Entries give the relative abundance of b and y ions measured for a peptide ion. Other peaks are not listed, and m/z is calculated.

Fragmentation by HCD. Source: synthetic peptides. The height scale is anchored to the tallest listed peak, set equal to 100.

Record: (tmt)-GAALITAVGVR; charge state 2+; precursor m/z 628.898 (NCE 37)
175.119 (81) = y1
287.192 (24) = b1
331.209 (14) = y3
358.229 (33) = b2
429.266 (48) = b3
430.277 (14) = y4
501.314 (14) = y5
542.350 (100) = b4
602.362 (24) = y6
655.434 (67) = b5
715.446 (29) = y7
756.482 (48) = b6
827.519 (62) = b7
828.530 (38) = y8
899.567 (33) = y9
926.587 (24) = b8
970.604 (24) = y10
983.609 (38) = b9

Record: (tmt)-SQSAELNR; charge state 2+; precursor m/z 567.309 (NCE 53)
175.119 (100) = y1
289.162 (10) = y2
317.202 (20) = b1
402.246 (4) = y3
445.261 (23) = b2
531.289 (2) = y4
532.293 (19) = b3
603.330 (11) = b4
732.373 (4) = b5

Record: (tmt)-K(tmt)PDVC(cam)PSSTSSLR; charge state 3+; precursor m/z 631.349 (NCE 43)
175.119 (33) = y1
288.203 (3) = y2
294.218 (12) = b1²⁺
375.235 (2) = y3
400.258 (100) = b3²⁺
417.719 (1) = y8²⁺
449.792 (9) = b4²⁺
462.267 (4) = y4
529.807 (19) = b5²⁺
563.315 (4) = y5
578.333 (1) = b6²⁺
587.428 (15) = b1
621.849 (5) = b7²⁺
650.347 (7) = y6
665.365 (3) = b8²⁺
737.379 (10) = y7
799.508 (8) = b3
834.432 (25) = y8
898.576 (3) = b4
994.462 (6) = y9
1058.607 (1) = b5
1093.531 (13) = y10
1208.558 (2) = y11
1305.610 (15) = y12

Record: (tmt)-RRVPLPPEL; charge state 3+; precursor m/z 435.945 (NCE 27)
132.102 (24) = y1
321.224 (1) = b3²⁺
358.197 (3) = y3
426.292 (17) = b5²⁺
455.250 (4) = y4
474.819 (11) = b6²⁺
523.345 (3) = b7²⁺
587.867 (100) = b8²⁺

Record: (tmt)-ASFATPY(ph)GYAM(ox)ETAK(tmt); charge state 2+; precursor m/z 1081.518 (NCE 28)
301.207 (17) = b1
376.276 (26) = y1
388.239 (13) = b2
447.313 (10) = y2
535.308 (22) = b3
548.361 (15) = y3
606.345 (47) = b4
677.403 (6) = y4
707.393 (100) = b5
728.325 (6) = y10²⁺
778.849 (2) = y11²⁺
824.439 (3) = y5
895.476 (5) = y6
1047.475 (3) = b7
1058.539 (4) = y7
1104.496 (2) = b8
1115.560 (3) = y8
1267.560 (3) = b9
1338.597 (2) = b10
1455.643 (37) = y10
1556.691 (12) = y11
1614.675 (3) = b12
1627.728 (5) = y12
1861.828 (2) = y14

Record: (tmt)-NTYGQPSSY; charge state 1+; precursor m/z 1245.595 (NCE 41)
182.081 (9) = y1
269.113 (6) = y2
344.213 (100) = b1
356.145 (2) = y3
445.261 (82) = b2
453.198 (4) = y4
608.324 (43) = b3
665.346 (56) = b4
793.404 (18) = b5

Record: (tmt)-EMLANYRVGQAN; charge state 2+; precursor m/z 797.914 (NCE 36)
133.061 (15) = y1
204.098 (13) = y2
359.213 (100) = b1
490.253 (65) = b2
554.295 (26) = b7²⁺
603.337 (51) = b3
632.339 (7) = b9²⁺
644.347 (5) = y6
674.374 (46) = b4
696.369 (33) = b10²⁺
788.417 (53) = b5
807.411 (8) = y7
921.454 (9) = y8
951.481 (13) = b6
992.491 (18) = y9
1105.575 (14) = y10
1236.615 (16) = y11

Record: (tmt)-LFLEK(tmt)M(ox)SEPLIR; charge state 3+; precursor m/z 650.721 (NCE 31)
175.119 (74) = y1
288.203 (3) = y2
343.254 (31) = b1
490.323 (13) = b2
498.340 (96) = y4
545.357 (18) = b5²⁺
603.407 (22) = b3
609.858 (22) = y8²⁺
618.875 (12) = b6²⁺
627.382 (18) = y5
662.391 (8) = b7²⁺
674.379 (6) = y9²⁺
714.414 (11) = y6
726.912 (100) = b8²⁺
730.921 (8) = y10²⁺
732.449 (17) = b4
775.439 (6) = b9²⁺
804.455 (33) = y11²⁺
831.981 (46) = b10²⁺
888.523 (38) = b11²⁺

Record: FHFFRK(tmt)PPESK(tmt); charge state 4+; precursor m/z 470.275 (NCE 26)
285.135 (21) = b2
376.276 (3) = y1
393.732 (3) = y5²⁺
432.203 (2) = b3
463.308 (3) = y2
472.598 (2) = b9³⁺
482.966 (12) = y8³⁺
531.989 (100) = y9³⁺
546.819 (2) = b6²⁺
577.675 (11) = y10³⁺
689.403 (1) = y4
786.456 (1) = y5